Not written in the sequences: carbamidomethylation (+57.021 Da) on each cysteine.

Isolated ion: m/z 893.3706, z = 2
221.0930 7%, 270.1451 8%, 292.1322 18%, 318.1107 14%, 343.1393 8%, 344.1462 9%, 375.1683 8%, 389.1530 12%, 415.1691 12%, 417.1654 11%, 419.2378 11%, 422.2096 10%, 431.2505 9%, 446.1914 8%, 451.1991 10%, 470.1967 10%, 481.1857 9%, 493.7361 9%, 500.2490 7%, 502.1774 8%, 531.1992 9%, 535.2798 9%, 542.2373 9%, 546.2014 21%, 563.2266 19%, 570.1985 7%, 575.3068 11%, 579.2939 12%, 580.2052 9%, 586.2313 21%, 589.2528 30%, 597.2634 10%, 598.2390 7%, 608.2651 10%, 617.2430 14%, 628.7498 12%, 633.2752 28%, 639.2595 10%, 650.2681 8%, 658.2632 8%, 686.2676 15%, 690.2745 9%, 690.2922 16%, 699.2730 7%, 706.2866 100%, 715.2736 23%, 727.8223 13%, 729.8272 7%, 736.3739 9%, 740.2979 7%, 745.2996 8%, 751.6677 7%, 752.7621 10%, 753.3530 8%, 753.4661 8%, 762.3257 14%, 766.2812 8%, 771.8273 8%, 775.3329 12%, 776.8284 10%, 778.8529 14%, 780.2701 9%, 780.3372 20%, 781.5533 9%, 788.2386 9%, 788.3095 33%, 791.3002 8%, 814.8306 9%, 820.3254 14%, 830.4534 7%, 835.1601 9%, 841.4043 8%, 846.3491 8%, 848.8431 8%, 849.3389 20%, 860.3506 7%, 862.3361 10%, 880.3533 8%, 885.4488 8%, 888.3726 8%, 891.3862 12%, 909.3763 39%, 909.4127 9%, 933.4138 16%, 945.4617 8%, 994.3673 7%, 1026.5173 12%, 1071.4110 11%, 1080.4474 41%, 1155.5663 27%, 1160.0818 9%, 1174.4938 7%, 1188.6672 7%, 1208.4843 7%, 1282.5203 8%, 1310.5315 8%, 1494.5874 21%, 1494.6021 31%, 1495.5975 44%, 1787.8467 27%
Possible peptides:
1. ISSSEEFEGNPMADMAA (prob. 90%)
Molecular formula: C73H112N18O30S2 | Bond coverage: 7 of 16 | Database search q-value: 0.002 | Species: Caulobacter vibrioides | Measured neutral mass: 1784.727 Da | Cleavage: one end was not made by the enzyme
Explained peaks:
706.2866,y7
1495.5975,b14 M+1
1080.4474,b10
909.3763,b8
1494.6021,b14
633.2752,b6
546.2014,int(PMADM)
780.3372,b7
292.1322,y3
318.1107,int(MAD)
820.3254,y8
762.3257,b7-H2O
617.2430,int(PMADMA)
389.1530,y4-H2O
891.3862,b8-H2O
270.1451,b3-H2O
1282.5203,y12

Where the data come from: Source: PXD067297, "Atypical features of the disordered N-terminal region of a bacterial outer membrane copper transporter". Sampled organism(s): Caulobacter vibrioides NA1000. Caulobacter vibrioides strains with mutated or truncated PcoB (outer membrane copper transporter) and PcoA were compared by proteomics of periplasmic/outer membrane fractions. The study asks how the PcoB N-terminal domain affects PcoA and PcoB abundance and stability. Conditions of this sample: strain: NA1000; medium: PYE. Proteins were cut into peptides with trypsin. Acquisition instrument: timsTOF Pro.